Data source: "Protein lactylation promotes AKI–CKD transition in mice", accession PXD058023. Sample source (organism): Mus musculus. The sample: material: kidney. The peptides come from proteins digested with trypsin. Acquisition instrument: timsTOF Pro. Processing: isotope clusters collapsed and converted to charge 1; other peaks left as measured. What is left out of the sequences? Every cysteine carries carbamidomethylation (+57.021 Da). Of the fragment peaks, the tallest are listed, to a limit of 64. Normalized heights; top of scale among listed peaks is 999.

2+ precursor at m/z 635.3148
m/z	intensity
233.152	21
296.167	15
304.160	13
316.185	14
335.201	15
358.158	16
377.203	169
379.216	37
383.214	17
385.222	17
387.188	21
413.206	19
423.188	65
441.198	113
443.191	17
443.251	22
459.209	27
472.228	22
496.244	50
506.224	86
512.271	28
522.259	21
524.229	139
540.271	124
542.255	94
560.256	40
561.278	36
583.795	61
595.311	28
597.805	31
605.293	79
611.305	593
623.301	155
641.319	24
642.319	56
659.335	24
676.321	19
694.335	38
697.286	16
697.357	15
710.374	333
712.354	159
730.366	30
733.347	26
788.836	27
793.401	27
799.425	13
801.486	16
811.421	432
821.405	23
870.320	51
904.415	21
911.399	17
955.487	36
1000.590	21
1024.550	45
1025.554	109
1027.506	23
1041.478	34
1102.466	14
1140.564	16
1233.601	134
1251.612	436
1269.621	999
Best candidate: EDK(hib)TVAYTEK
Match probability: 0.90
Not ruled out: n/a
PTMs: hydroxyisobutyrylation on K3; Molecular formula: C55H88N12O22; Error: +1.1 ppm; Intensity explained: 62%; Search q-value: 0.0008; Precursor neutral mass: 1268.615 Da; Termini: one end was not made by the enzyme; Order not fixed by the main ion series: T8-K10
Annotation: 377.203 y3 +TEK | 540.271 y4 +Y | 611.305 y5 +A | 710.374 y6 +V | 811.421 y7 +T | 1025.554 y8 +K(hib) | 1140.564 y9 +D | 459.209 b3 +EDK(hib) | 560.256 b4 +T | 659.335 b5 +V | 730.366 b6 +A | 522.259 y4-18 | 793.401 y7-18 | 441.198 b3-18 | 542.255 b4-18 | 641.319 b5-18 | 712.354 b6-18 | 1269.621 parent | 316.185 int. K(hib)T